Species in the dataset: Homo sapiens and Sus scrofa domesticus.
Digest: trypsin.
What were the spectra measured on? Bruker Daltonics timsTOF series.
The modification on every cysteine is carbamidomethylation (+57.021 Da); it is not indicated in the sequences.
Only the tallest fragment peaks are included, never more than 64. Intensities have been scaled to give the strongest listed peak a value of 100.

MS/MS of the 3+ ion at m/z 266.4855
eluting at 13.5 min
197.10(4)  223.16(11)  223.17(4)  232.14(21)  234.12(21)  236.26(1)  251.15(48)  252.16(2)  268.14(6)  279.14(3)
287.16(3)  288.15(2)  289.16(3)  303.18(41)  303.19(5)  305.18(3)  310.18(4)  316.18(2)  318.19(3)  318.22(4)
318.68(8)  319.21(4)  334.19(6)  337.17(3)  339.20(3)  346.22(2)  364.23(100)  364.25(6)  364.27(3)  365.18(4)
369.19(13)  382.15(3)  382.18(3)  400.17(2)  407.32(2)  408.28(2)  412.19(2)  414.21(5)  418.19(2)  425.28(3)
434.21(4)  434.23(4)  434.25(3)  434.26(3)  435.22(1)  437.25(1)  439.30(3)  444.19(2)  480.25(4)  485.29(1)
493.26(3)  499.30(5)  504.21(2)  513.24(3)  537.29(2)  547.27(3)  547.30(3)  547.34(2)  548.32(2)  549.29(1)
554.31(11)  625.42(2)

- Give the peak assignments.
  y2 = 232.14, y3 = 303.18, y4 = 434.21, y5 = 547.30, b2 = 251.15, b3 = 364.23, b3-H2O = 346.22, a2 = 223.16

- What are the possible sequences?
  1. LHIMAGR (prob. 0.95)

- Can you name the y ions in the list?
  y2, y3, y4 and y5.